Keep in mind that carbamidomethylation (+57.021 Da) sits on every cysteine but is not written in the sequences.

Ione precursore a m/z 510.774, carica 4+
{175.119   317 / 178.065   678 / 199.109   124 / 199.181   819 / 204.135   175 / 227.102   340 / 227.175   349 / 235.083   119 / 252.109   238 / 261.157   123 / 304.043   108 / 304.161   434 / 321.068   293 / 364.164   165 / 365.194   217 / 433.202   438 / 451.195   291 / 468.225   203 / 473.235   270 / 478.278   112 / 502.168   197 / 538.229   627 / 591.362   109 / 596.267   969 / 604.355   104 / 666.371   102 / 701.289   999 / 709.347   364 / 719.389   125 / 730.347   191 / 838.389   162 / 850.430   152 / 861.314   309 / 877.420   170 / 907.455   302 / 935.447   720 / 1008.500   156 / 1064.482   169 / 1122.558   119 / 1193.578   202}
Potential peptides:
* LLNHLGTVKEPEIYEER (prob. 99%)
Mods: none
Calculated monoisotopic mass: 2039.0688 Da
Bonds covered: 12 of 16
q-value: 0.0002
Protein match: Lipase I (LIPI, M3YGZ2)
Location: 355-371
Observed mass: 2039.067 Da
Annotated peaks:
y_1: 175.119
internal-EP-CO: 199.109
a_2: 199.181
internal-EP: 227.102
b_2: 227.175
internal-NH: 252.109
y_2: 304.161
internal-LNH: 365.194
y_3: 433.202
y_7++: 468.225
b_4: 478.278
b_5: 591.362
y_4: 596.267
b_12++: 666.371
y_5: 709.347
y_6: 838.389
y_14++: 850.430
y_15++: 907.455
y_7: 935.447
y_8: 1064.482

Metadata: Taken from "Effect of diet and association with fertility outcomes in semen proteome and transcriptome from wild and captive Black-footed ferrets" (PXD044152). The sample was prepared from Mustela nigripes. Semen from wild and captive black-footed ferrets kept on different diets (wild prairie dog diet, control horsemeat diet, vitamin E supplemented diet, carcass diet) was profiled by proteomics and transcriptomics to explore links between diet, captivity and fertility. For proteomics, semen from animals of the same diet group was pooled because protein amounts were small. Semen pellets lysed in RIPA buffer with protease/phosphatase inhibitors; S-Trap tryptic digestion; C18 nanoLC (60 min) on Orbitrap Exploris 480, data-dependent top-30 HCD acquisition; label-free quantification with MSFragger/IonQuant. Conditions of this sample: material: semen (pooled by diet group); method: C18 nanoLC 60 min, Orbitrap Exploris 480, data-dependent acquisition. The protein sample was treated with trypsin for digestion.